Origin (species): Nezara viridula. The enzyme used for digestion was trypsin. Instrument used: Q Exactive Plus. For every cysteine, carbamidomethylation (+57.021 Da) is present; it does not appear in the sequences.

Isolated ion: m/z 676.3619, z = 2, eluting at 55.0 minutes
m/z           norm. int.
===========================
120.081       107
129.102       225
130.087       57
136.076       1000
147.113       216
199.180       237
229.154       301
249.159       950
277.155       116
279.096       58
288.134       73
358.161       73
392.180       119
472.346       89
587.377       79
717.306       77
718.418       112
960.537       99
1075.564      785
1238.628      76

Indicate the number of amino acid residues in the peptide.
11 amino acid residues.

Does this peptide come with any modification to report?
Modifications to report: none.

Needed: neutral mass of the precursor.
1350.709 Da, from (m/z − 1.00728) × 2.

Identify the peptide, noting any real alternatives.
LYDELMDLIVK (prob. 0.99)

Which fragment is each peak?
129.102 [y1-H2O], 130.087 [y1-NH3], 136.076 [Imm-Y], 147.113 [y1], 229.154 [y2-NH3], 249.159 [a2], 277.155 [b2], 279.096 [internal YD], 358.161 [internal DEL], 392.180 [b3], 472.346 [y4], 587.377 [y5], 718.418 [y6], 960.537 [y8], 1075.564 [y9], 1238.628 [y10]

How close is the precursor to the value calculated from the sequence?
Calculated m/z 676.3625 implies an error of -0.9 ppm.